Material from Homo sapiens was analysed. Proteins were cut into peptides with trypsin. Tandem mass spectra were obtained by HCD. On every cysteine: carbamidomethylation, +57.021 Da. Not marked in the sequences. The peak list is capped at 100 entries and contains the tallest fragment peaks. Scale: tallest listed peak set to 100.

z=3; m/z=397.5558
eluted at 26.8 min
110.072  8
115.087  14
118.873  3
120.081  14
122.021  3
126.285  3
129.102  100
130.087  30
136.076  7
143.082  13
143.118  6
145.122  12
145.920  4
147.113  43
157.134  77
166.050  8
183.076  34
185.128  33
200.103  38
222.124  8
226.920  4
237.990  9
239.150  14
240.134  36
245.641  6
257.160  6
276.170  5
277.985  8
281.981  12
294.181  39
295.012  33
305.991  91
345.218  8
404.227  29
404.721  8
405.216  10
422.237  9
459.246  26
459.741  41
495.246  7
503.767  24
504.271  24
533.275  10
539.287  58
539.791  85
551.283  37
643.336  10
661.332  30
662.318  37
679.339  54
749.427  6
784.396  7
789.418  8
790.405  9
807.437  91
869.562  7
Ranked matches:
* IAAQKQEQFK, 99%
Modifications: none | Molecular formula: C53H87N15O16 | Mass error: +0.0 ppm | Intensity explained: 67% | Bond coverage: 8 of 9 | Species: Homo sapiens
Fragment annotation: int(AA-CO) = 115.087, imm. F = 120.081, y1-H2O = 129.102, y1-NH3 = 130.087, int(AA) = 143.082, y1 = 147.113, a2 = 157.134, b2 = 185.128, int(AQ) = 200.103, int(QK) = 257.160, y2-H2O = 276.170, y2 = 294.181, y6++ = 404.227, y3-NH3 = 405.216, y3 = 422.237, y7-H2O++ = 459.246, y7-NH3++ = 459.741, y8++ = 503.767, y8++ isotope = 504.271, y4-H2O = 533.275, y9++ = 539.287, y4 = 551.283, y5-H2O = 661.332, y5-NH3 = 662.318, y5 = 679.339, y6-H2O = 789.418, y6-NH3 = 790.405, y6 = 807.437